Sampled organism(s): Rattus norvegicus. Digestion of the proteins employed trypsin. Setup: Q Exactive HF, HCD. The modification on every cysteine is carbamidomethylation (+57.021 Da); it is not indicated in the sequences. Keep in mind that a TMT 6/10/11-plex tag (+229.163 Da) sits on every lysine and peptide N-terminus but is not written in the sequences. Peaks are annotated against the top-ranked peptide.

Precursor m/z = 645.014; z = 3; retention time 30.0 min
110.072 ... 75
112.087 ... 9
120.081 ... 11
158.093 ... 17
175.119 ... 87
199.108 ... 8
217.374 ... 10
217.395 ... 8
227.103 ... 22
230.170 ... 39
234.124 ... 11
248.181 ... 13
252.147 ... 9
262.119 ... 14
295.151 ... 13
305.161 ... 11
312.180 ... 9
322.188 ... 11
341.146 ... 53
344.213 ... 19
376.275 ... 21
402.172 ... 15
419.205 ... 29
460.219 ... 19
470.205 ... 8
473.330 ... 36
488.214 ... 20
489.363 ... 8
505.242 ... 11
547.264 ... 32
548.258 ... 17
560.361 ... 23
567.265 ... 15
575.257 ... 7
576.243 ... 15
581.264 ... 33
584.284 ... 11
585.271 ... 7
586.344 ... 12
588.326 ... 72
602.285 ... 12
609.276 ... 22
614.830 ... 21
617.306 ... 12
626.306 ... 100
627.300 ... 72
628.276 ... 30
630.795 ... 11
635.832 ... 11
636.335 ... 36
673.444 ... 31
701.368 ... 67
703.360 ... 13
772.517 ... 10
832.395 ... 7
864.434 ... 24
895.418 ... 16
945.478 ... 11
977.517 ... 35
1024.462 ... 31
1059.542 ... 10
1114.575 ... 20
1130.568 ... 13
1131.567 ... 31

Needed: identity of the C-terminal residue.
Lysine, K.

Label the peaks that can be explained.
110.072 is imm. H, 230.170 is tag ion, 473.330 is y2, 581.264 is b7(2+), 1024.462 is b6, 673.444 is y4, 560.361 is y3, 376.275 is y1, 895.418 is b5, 630.795 is b8(2+), 772.517 is y5

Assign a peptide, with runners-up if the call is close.
CVQYDEHVISPK
Confidence: 99%

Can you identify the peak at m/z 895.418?
m/z 895.418 corresponds to b5, i.e. the first 5 residues (CVQYD), charge 1+.

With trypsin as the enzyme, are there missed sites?
Count: 0.

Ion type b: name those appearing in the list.
b5, b6, b7 and b8.

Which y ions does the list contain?
y1, y2, y3, y4 and y5.